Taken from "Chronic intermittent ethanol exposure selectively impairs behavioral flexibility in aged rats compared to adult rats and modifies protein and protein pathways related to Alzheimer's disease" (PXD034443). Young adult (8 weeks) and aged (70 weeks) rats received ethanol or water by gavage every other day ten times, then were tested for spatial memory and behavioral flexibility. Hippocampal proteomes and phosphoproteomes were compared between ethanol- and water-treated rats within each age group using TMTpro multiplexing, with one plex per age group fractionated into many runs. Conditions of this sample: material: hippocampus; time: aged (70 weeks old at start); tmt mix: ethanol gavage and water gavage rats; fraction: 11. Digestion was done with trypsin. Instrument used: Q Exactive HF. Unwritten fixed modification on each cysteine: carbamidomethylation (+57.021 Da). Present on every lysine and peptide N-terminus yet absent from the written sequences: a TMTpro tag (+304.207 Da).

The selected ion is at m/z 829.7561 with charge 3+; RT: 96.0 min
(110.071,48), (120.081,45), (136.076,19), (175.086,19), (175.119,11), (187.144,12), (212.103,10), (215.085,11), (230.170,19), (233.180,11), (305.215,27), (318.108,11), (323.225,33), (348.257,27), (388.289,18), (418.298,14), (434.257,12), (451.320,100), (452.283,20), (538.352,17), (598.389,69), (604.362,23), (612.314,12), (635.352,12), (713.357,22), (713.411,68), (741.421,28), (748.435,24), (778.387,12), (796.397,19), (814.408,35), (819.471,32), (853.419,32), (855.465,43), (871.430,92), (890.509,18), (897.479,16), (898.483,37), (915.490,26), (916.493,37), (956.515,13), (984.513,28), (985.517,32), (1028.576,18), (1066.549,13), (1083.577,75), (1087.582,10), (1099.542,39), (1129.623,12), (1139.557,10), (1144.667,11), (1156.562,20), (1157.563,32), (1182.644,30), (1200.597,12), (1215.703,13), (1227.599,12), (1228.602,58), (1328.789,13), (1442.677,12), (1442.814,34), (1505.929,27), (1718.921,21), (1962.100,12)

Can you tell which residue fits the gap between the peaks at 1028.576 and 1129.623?
A difference of 101.047 is observed; it matches threonine (T), residue mass 101.048.

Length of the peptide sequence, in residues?
The peptide has 16 residues.

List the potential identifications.
FCTTGIDGAMTIW[+15.9949]DFK
Certainty: very strong, 99%
Other contenders: -

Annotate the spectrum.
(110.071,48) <?>, (120.081,45) <imm. F>, (136.076,19) <?>, (175.086,19) <?>, (175.119,11) <?>, (187.144,12) <?>, (212.103,10) <?>, (215.085,11) <?>, (230.170,19) <?>, (233.180,11) <?>, (305.215,27) <intact tag>, (318.108,11) <int. W[+15.9949]D>, (323.225,33) <?>, (348.257,27) <?>, (388.289,18) <?>, (418.298,14) <?>, (434.257,12) <?>, (451.320,100) <y1>, (452.283,20) <b1>, (538.352,17) <?>, (598.389,69) <y2>, (604.362,23) <?>, (612.314,12) <b2>, (635.352,12) <?>, (713.357,22) <b3>, (713.411,68) <y3>, (741.421,28) <?>, (748.435,24) <?>, (778.387,12) <?>, (796.397,19) <b4-H2O>, (814.408,35) <b4>, (819.471,32) <?>, (853.419,32) <b5-H2O>, (855.465,43) <?>, (871.430,92) <b5>, (890.509,18) <?>, (897.479,16) <y4-H2O>, (898.483,37) <?>, (915.490,26) <y4>, (916.493,37) <?>, (956.515,13) <a6>, (984.513,28) <b6>, (985.517,32) <b6 13C>, (1028.576,18) <y5>, (1066.549,13) <?>, (1083.577,75) <?>, (1087.582,10) <?>, (1099.542,39) <b7>, (1129.623,12) <y6>, (1139.557,10) <?>, (1144.667,11) <?>, (1156.562,20) <b8>, (1157.563,32) <?>, (1182.644,30) <?>, (1200.597,12) <?>, (1215.703,13) <?>, (1227.599,12) <b9>, (1228.602,58) <?>, (1328.789,13) <?>, (1442.677,12) <?>, (1442.814,34) <?>, (1505.929,27) <?>, (1718.921,21) <?>, (1962.100,12) <?>

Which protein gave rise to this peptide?
Actin-related protein 2/3 complex subunit 1A (Arpc1a, Q99PD4), residues 343 to 358.

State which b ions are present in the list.
b1, b2, b3, b4, b5, b6, b7, b8 and b9.

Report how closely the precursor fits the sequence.
From the calculated m/z, 829.7563, an error of -0.3 ppm follows.